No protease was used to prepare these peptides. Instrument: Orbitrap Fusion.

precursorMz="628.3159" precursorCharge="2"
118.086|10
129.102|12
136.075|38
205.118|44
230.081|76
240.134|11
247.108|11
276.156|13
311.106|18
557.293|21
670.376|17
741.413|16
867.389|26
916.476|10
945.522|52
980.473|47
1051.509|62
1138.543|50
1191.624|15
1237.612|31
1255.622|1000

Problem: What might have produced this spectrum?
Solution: YM[Oxidation]GEEKLIASV
Probability: 99%

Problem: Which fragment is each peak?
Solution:
y1 +V	118.09
y2 +S	205.12
y3 +A	276.16
y9	945.52
b2 +YM[Oxidation]	311.11
b7	867.39
b8 +I	980.47
b9 +A	1051.51
b10 +S	1138.54
b2-CH4SO	247.11
b8-CH4SO	916.48
precursor	1255.62
Y immonium	136.08

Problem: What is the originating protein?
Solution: Exosome complex component RRP4 (EXOSC2, Q13868), residues 46 to 56.

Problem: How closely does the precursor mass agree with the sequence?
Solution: Calculated m/z 628.3156 implies an error of +0.5 ppm.

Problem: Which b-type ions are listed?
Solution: b2, b7, b8, b9 and b10.